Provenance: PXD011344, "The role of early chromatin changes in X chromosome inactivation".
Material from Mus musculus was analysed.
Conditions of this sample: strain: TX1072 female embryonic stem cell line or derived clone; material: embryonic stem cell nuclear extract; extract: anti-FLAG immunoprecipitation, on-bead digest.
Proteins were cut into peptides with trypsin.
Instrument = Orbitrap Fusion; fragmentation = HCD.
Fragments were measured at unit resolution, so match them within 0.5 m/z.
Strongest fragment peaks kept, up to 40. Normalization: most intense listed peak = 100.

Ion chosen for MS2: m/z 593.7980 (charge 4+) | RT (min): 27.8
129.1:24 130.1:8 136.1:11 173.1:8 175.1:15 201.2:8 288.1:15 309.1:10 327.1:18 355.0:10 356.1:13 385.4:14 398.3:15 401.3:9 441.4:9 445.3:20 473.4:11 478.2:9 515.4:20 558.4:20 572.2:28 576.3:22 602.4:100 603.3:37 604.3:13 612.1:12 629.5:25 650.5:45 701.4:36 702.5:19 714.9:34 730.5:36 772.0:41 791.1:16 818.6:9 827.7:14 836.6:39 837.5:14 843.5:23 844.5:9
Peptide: LQRPKEESSEDENEVSNILR
ID confidence: very high, 99%
Other contenders: n/a
Modified residues: none
Calculated mass: 2371.1615 Da
Precursor mass error: +0.6 ppm
Bonds covered: 11 of 19
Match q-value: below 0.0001
Species: Mus musculus
Observed mass: 2371.163 Da
Order not shown by the fragments: L1-R3, P4-E7, S8-D11
What each peak is: y1 = 175.1, y3^2+ = 201.2, y2 = 288.1, b3 = 398.3, y3 = 401.3, b7^2+ = 441.4, y4 = 515.4, y5 = 602.4, y5 M+1 = 603.3, b11^2+ = 650.5, y6 = 701.4, y6 M+1 = 702.5, b12^2+ = 714.9, b13^2+ = 772.0, b14^2+ = 836.6